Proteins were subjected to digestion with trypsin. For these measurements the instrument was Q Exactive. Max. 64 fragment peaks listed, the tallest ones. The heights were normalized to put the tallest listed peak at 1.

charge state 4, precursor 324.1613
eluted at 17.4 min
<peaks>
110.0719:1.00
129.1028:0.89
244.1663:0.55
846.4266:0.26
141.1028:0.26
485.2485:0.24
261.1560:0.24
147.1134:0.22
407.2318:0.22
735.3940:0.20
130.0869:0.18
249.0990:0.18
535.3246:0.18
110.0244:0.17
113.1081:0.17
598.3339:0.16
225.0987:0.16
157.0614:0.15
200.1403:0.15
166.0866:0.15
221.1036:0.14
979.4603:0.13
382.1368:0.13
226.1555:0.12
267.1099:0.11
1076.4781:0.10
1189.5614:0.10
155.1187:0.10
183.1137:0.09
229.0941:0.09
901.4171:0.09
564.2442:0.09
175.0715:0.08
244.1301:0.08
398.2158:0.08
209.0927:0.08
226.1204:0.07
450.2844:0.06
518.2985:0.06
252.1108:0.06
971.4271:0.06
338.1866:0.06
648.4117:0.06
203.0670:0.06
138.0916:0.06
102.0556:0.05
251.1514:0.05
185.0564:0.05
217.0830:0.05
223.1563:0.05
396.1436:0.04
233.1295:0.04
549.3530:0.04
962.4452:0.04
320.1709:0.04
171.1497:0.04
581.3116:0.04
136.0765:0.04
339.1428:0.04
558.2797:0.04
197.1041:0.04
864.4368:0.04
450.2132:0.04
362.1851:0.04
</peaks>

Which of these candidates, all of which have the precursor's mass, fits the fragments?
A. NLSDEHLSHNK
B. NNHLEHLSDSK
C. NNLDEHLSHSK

Select A (NLSDEHLSHNK).

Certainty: near certain
Ions assigned:
102.0556 immonium E
110.0719 immonium H
129.1028 y1-H2O
130.0869 y1-NH3
147.1134 y1
200.1403 a2
244.1301 y2-NH3
261.1560 y2
339.1428 int SHN
382.1368 int DEH
398.2158 y3
485.2485 y4
581.3116 y5-NH3
598.3339 y5
735.3940 y6
846.4266 y7-H2O
864.4368 y7
962.4452 y8-NH3
979.4603 y8